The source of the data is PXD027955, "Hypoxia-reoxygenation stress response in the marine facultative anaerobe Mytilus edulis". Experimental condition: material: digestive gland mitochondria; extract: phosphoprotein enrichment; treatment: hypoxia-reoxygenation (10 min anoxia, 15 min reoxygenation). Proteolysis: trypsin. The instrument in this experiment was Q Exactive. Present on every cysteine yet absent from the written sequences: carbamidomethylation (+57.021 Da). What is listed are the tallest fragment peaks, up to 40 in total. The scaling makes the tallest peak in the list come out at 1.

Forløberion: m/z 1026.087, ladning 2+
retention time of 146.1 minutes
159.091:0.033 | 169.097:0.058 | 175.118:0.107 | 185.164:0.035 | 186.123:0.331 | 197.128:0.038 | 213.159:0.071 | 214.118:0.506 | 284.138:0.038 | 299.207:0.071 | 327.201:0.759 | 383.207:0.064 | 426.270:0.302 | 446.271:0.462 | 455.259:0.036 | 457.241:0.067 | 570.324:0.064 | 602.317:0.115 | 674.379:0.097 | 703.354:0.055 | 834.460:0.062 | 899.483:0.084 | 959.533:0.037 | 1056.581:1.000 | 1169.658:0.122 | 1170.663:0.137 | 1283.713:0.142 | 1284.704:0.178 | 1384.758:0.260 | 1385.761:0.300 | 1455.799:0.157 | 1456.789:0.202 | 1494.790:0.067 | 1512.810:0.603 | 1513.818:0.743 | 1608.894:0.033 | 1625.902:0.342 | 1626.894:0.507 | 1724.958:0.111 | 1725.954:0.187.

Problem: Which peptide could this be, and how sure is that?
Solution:
1. NVLVLGATNIPWVLDSAIR (prob. 99%)

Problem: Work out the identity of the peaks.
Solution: 1056.58 y9, 327.20 b3, 1513.82 y14 M+1, 1512.81 y14, 1626.89 y15 M+1, 214.12 b2, 446.27 y4, 1625.90 y15, 186.12 a2, 426.27 b4, 1385.76 y12 M+1, 1384.76 y12, 1725.95 y16 M+1, 1455.80 y13, 1283.71 y11, 1170.66 y10 M+1, 1169.66 y10, 1724.96 y16, 175.12 y1, 674.38 y6, 299.21 a3, 213.16 internal VL, 1494.79 y14-18, 383.21 internal PWV, 284.14 internal PW, 959.53 y8, 185.16 internal VL-28, 159.09 W immonium, 1608.89 y15-17

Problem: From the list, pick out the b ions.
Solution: b2, b3 and b4.

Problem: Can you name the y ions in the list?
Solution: y1, y4, y6, y8, y9, y10, y11, y12, y13, y14, y15 and y16.